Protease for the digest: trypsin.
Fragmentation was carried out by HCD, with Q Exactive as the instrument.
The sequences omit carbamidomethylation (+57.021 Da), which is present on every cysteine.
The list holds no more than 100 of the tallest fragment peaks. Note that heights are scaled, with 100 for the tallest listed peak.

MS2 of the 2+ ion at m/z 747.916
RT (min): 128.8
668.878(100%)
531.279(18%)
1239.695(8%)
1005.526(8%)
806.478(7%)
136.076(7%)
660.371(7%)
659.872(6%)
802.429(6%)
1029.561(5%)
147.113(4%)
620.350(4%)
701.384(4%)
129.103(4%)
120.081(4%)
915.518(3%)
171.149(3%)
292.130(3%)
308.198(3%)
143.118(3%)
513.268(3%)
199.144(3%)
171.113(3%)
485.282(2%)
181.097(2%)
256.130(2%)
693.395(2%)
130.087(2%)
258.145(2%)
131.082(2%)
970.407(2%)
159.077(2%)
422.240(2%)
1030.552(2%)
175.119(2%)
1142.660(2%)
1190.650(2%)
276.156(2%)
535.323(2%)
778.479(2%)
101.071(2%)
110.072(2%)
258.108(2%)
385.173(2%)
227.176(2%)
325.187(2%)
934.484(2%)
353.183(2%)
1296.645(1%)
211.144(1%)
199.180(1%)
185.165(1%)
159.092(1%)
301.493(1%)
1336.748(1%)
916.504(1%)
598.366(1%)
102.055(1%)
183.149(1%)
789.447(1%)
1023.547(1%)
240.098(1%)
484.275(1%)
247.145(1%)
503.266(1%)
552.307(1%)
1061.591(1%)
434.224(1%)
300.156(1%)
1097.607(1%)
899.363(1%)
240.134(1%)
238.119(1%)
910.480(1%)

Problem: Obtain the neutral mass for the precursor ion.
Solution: Evaluating 2 × (m/z − 1.00728) gives 1493.817 Da.

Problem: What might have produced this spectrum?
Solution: SAPPLNLTGLPGTEK, probable

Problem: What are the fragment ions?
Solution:
immonium E: 102.055
y(1)-H2O+: 129.103
y(1)-NH3+: 130.087
a(2)+: 131.082
GL-CO internal: 143.118
y(1)+: 147.113
b(2)+: 159.077
GL internal: 171.113
PL-CO internal: 183.149
PL internal: 211.144
b(3)-H2O+: 238.119
b(3)+: 256.130
y(2)-H2O+: 258.145
y(2)+: 276.156
PPL internal: 308.198
a(4)+: 325.187
b(4)+: 353.183
PGTE internal: 385.173
PPLN internal: 422.240
y(4)+: 434.224
y(5)-H2O+: 513.268
y(5)+: 531.279
PPLNL internal: 535.323
y(12)++: 620.350
y(13)-H2O++: 659.872
y(13)-NH3++: 660.371
y(13)++: 668.878
b(7)+: 693.395
y(7)+: 701.384
y(8)+: 802.429
y(9)+: 915.518
y(10)+: 1029.561
b(11)+: 1061.591
y(12)+: 1239.695
y(13)+: 1336.748

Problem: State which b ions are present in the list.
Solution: b2, b3, b4, b7 and b11.